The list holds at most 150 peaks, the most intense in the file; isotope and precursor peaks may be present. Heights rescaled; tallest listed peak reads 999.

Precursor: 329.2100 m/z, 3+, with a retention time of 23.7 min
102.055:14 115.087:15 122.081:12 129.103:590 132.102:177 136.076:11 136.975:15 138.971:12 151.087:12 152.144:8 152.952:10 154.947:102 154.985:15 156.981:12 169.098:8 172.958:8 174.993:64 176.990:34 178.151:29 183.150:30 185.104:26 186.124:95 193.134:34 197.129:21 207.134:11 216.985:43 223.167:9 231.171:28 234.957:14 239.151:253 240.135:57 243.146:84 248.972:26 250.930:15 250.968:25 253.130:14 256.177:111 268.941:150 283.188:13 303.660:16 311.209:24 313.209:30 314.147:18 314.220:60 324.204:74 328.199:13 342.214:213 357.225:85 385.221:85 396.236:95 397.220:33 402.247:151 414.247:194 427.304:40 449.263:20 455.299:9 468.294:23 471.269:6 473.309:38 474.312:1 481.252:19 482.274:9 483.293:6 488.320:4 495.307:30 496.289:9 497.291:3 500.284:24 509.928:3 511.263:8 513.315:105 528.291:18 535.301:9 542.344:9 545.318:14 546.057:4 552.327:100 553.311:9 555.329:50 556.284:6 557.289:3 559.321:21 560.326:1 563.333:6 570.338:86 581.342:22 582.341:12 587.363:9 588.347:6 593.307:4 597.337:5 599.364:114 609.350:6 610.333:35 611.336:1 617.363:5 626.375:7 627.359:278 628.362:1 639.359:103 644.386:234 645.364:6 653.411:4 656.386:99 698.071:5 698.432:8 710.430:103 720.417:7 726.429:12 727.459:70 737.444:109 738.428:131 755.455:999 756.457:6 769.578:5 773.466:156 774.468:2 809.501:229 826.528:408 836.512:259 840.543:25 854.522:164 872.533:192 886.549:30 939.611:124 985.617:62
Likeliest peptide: VREKGGKVL
Certainty: 99%
Alternatives: nothing close
Modified residues: none; Molecular formula: C43H80N14O12; Share of listed intensity explained: 55%; Bonds covered: 8 of 8; From protein: Dual specificity protein phosphatase 5 (DUSP5, Q16690); Observed mass: 984.608 Da; Stretches of unproven order: none
Annotated peaks: Imm-E 102.055, y_1 132.102, y_2 231.171, b_2-NH3 239.151, KGG internal 243.146, b_2 256.177, GGKV internal 342.214, a_3 357.225, b_3 385.221, REK-H2O internal 396.236, REK internal 414.247, REKG internal 471.269, y_5 473.309, y_5 M+1 474.312, b_4-H2O 495.307, b_4-NH3 496.289, b_4-NH3 M+1 497.291, b_4 513.315, a_5 542.344, b_5-H2O 552.327, b_5-NH3 553.311, b_5 570.338, a_6 599.364, b_6-H2O 609.350, b_6-NH3 610.333, b_6-NH3 M+1 611.336, b_6 627.359, b_6 M+1 628.362, a_7 727.459, b_7-H2O 737.444, b_7-NH3 738.428, b_7 755.455, b_7 M+1 756.457, a_8 826.528, b_8-H2O 836.512, b_8 854.522, y_8 886.549, precursor 985.617

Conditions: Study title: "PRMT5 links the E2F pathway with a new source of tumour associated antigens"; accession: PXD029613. Organism of origin: Homo sapiens. The sample: strain: HCT116; material: colon cancer cells. Peptides analyzed as is, no protease digest. The peptides were measured on Orbitrap Fusion Lumos.